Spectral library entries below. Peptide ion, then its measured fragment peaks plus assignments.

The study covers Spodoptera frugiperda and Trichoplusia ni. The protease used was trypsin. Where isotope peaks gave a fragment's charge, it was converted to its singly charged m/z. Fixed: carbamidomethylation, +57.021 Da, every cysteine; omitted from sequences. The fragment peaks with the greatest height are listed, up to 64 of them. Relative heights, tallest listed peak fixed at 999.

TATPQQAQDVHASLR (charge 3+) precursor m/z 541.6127
129.065 = 12;
136.076 = 11;
145.098 = 185 a2;
173.092 = 209 b2;
173.667 = 15;
175.119 = 34 y1;
181.097 = 23;
198.124 = 31 int(PQ-28);
226.119 = 134 int(PQ);
237.134 = 19 int(VH);
257.125 = 22 int(QQ);
274.138 = 66 b3;
309.156 = 21;
311.138 = 21;
354.176 = 28 int(PQQ);
375.235 = 57 y3;
399.234 = 20;
399.728 = 20;
412.884 = 17;
444.892 = 63;
446.274 = 140 y4;
484.914 = 18;
499.266 = 28;
535.943 = 24 precursor-17^3+;
562.797 = 57 y10^2+;
583.332 = 311 y5;
610.297 = 18;
627.833 = 20;
643.321 = 60;
658.336 = 27;
666.839 = 21 y12-17^2+;
668.306 = 72 b13^2+;
682.399 = 149 y6;
682.405 = 87;
711.377 = 23;
725.875 = 28 y13^2+;
740.371 = 165;
797.431 = 100 y7;
824.449 = 35;
925.477 = 67 y8;
926.492 = 29;
996.528 = 150 y9;
1107.569 = 159 y10-17;
1124.579 = 204 y10;
1217.604 = 42;
1235.619 = 260 y11-17;
1349.693 = 999 y12;
1432.733 = 127 y13-18;
1450.746 = 78 y13
Confidence in the match: 99%

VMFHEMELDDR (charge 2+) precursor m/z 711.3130
120.081 = 82 immonium F;
129.102 = 25;
155.082 = 29;
155.118 = 110;
166.061 = 18;
169.098 = 26;
175.119 = 242 y1;
178.232 = 84;
199.107 = 23;
203.122 = 219 a2;
213.290 = 17;
231.117 = 142 b2;
249.099 = 24 int(HE-18);
256.131 = 108;
267.109 = 108 int(HE);
270.146 = 28;
273.118 = 29 y2-17;
285.135 = 166 int(FH);
290.146 = 443 y2;
309.141 = 20;
405.174 = 24 y3;
414.182 = 69;
416.176 = 67 int(MFH);
487.250 = 79 a4;
504.711 = 22;
515.245 = 75 b4;
518.257 = 25 y4;
546.219 = 20;
549.052 = 22;
557.269 = 22;
616.292 = 26 a5;
620.082 = 21;
644.286 = 76 b5;
647.306 = 72 y5;
661.780 = 77 y10^2+;
723.415 = 220;
755.305 = 97;
778.340 = 444 y6;
785.445 = 36;
786.454 = 186;
836.495 = 50;
837.510 = 34;
889.371 = 75 y7-18;
902.376 = 31;
907.382 = 827 y7;
1002.554 = 69;
1022.576 = 148;
1044.442 = 999 y8;
1191.514 = 628 y9;
1222.663 = 69;
1324.695 = 24
Confidence in the match: 99%

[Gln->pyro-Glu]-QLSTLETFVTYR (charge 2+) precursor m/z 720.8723
120.081 = 113 immonium F;
152.280 = 53;
175.119 = 80 y1;
175.803 = 59;
248.182 = 87;
338.186 = 108 y2;
377.185 = 126;
391.081 = 263;
395.194 = 258 b4-18;
439.232 = 109 y3;
504.776 = 93;
538.303 = 117 y4;
685.366 = 360 y5;
786.417 = 658 y6;
915.460 = 999 y7;
919.634 = 76;
1029.527 = 115
Confidence in the match: 99%